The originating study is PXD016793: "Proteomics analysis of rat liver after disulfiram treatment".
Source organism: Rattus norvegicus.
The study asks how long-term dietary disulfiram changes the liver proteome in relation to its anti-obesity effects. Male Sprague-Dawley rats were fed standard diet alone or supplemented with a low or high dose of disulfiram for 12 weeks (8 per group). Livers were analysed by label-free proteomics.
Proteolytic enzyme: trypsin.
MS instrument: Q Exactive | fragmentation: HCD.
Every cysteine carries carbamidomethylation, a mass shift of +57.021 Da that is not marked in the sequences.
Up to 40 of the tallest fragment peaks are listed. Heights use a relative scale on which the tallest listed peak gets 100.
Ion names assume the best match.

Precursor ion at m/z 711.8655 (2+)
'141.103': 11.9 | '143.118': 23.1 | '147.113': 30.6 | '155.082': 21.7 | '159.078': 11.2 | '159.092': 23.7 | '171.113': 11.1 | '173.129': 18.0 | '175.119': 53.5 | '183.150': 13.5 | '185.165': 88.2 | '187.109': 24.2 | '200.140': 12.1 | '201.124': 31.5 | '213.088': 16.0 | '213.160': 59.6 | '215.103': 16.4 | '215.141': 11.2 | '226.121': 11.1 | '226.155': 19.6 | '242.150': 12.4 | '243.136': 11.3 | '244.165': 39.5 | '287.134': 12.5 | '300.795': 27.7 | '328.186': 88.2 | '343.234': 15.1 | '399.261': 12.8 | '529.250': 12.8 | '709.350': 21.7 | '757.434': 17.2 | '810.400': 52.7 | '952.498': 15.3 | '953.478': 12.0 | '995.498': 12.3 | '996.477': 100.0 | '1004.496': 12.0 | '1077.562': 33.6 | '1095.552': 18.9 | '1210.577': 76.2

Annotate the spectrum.
175.12 y1; 709.35 y5; 810.40 y6; 996.48 y7; 1095.55 y8; 1210.58 y9; 213.16 b2; 328.19 b3; 287.13 y2-NH3; 185.17 a2; 187.11 internal VD-CO; 215.10 internal VD; 215.14 internal EL-CO; 243.14 internal EL; 159.09 immonium W

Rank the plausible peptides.
1. LVDVWTYELQ[+0.9840]R (almost certain)